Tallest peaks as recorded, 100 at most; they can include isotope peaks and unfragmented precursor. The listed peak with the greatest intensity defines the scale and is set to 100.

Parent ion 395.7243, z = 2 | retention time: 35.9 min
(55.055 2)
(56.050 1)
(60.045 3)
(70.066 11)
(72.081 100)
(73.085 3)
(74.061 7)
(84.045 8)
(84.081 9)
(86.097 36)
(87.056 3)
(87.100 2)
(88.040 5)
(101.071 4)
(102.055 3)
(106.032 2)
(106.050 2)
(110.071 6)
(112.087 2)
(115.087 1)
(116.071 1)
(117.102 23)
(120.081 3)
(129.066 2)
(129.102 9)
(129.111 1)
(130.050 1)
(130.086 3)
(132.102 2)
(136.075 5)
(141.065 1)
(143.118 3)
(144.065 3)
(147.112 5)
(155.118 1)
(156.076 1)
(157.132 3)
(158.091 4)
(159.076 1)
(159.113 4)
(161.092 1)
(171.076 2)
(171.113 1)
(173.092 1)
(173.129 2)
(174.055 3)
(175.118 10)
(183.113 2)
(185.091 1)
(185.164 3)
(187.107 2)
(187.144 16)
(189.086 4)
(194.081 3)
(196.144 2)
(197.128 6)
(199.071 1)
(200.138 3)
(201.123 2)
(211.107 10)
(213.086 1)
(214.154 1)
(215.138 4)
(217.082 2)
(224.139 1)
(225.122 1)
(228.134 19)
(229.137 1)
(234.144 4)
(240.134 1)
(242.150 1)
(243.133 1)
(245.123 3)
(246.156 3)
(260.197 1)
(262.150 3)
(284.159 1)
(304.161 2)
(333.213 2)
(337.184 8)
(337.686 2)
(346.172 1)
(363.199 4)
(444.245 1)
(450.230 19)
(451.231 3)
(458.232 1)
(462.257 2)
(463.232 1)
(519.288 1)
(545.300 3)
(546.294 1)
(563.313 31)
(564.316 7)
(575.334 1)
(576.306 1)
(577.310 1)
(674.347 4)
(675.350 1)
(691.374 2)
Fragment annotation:
175.118 → y1 +R
262.150 → y2 +S
363.199 → y3 +T
450.230 → y4 +S
563.313 → y5 +L
691.374 → y6 +Q
228.134 → b2 +VQ
158.091 → y1-NH3
245.123 → y2-NH3
346.172 → y3-NH3
545.300 → y5-H2O
674.347 → y6-NH3
337.184 → y6-H2O 2+
211.107 → b2-NH3
200.138 → a2
161.092 → ST-CO internal
171.076 → ST-H2O internal
173.129 → LS-CO internal
183.113 → LS-H2O internal
189.086 → ST internal
201.123 → LS internal
214.154 → QL-CO internal
242.150 → QL internal
60.045 → Imm-S
72.081 → Imm-V
74.061 → Imm-T
84.045 → Imm-Q-NH3
86.097 → Imm-L/I
101.071 → Imm-Q
112.087 → Imm-R-NH3
73.085 → Imm-V 13C
87.100 → Imm-L/I 13C
229.137 → b2 13C
337.686 → y6-H2O 2+ 13C
451.231 → y4 13C
564.316 → y5 13C
675.350 → y6-NH3 13C
Interpretation: VQLSTSR
ID confidence: 0.95
Competing matches: -
Molecular formula: C32H59N11O12
Precursor mass error: -0.5 ppm
Intensity explained: 63%
Precursor neutral mass: 789.434 Da
Stretches of unproven order: none

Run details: The sample derives from Danio rerio. Conditions of this sample: material: whole larvae; time: 6 days post fertilization. For digestion, trypsin was used. Instrument: Q Exactive.